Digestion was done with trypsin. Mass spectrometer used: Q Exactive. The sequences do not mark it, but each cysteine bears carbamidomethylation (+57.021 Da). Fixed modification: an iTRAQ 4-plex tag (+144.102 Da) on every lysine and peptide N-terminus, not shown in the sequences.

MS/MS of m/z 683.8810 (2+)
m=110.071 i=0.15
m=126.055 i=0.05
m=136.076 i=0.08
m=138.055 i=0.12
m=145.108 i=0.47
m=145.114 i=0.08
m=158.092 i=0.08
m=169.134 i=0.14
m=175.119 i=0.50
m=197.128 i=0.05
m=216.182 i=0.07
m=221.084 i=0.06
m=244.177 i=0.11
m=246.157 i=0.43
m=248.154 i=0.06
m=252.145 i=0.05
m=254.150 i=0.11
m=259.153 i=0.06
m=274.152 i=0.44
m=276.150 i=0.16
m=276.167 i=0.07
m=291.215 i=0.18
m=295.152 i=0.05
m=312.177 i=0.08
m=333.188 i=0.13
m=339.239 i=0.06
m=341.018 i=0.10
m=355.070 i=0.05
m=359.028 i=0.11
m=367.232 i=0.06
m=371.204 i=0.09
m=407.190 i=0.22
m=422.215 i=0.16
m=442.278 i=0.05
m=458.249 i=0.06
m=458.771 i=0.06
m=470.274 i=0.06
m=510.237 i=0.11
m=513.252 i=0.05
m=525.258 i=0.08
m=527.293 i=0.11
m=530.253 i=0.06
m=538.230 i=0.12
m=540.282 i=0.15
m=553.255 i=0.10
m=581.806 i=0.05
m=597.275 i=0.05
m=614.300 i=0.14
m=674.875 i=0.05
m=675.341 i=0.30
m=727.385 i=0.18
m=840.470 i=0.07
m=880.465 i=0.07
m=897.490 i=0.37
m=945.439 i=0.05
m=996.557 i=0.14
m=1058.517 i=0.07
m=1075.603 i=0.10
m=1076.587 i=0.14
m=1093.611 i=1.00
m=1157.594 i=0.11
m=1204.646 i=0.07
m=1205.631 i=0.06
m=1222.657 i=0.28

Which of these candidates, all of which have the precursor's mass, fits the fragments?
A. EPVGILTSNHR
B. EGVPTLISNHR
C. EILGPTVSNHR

A, EPVGILTSNHR. Count the b and y ions that match: 13 for A, 7 for B and 5 for C.

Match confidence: 99%
Labelled peaks: 110.071: Imm-H, 145.108: cleaved tag, 158.092: y1-NH3, 169.134: int(PV-CO), 175.119: y1, 197.128: int(PV), 246.157: a1, 254.150: int(PVG), 274.152: b1, 295.152: y2-NH3, 312.177: y2, 367.232: int(PVGI), 371.204: b2, 442.278: a3, 470.274: b3, 513.252: y4, 527.293: b4, 597.275: y5-NH3, 614.300: y5, 674.875: p-H2O²⁺, 727.385: y6, 840.470: y7, 880.465: y8-NH3, 897.490: y8, 996.557: y9, 1075.603: y10-H2O, 1076.587: y10-NH3, 1093.611: y10